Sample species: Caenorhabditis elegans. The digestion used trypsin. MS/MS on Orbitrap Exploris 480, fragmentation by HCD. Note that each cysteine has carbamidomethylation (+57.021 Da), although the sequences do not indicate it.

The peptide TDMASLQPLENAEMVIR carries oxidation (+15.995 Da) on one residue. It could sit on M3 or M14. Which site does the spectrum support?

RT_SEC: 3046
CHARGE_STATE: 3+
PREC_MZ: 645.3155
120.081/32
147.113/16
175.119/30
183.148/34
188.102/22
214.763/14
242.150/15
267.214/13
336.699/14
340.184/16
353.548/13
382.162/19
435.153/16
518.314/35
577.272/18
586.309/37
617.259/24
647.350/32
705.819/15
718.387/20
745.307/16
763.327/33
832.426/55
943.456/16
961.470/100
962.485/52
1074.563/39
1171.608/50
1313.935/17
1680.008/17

The site turns out to be M3: TDM(ox)ASLQPLENAEMVIR. Fits M3, not M14: y7 at 832.426, y8 at 961.470 and y10 at 1171.608.

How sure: 99%
Fragment ions:
- y1 +R, 175.119
- y4 +MVI, 518.314
- y5 +E, 647.350
- y6 +A, 718.387
- y7 +N, 832.426
- y8 +E, 961.470
- y9 +L, 1074.563
- y10 +P, 1171.608
- y10 2+, 586.309
- b4, 435.153
- b7 +SLQ, 763.327
- y8-H2O, 943.456
- b6-H2O, 617.259
- b7-H2O, 745.307
- int LQ, 242.150
- int PLE, 340.184